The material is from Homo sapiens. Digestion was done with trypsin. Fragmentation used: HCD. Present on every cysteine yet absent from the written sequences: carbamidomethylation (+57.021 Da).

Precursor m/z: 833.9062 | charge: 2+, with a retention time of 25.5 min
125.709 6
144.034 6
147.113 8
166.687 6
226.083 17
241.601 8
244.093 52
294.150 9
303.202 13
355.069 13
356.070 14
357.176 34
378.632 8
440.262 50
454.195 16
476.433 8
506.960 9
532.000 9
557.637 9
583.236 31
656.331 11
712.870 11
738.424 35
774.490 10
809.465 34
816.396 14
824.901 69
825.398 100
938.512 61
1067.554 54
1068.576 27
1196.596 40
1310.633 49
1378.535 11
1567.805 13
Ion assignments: p-NH3++ at 825.398 | p-H2O++ at 824.901 | y9 at 938.512 | y10 at 1067.554 | b2 at 244.093 | y4 at 440.262 | y12 at 1310.633 | y11 at 1196.596 | y7 at 738.424 | y8 at 809.465 | b3 at 357.176 | b5-NH3 at 583.236 | b2-H2O at 226.083 | b4-NH3 at 454.195 | y3 at 303.202 | y1 at 147.113
Best match: QDLNEEEAAQVHGVK - 99%
Elemental formula: C69H111N21O27 | Calculated monoisotopic mass: 1665.7958 Da | Cleavages seen: 10 of 14 | Protein match: Protein FAM13C (FAM13C, Q8NE31) | Location: 165-179 | Order taken from the database: Q1-D2, A9-V11, G13-V14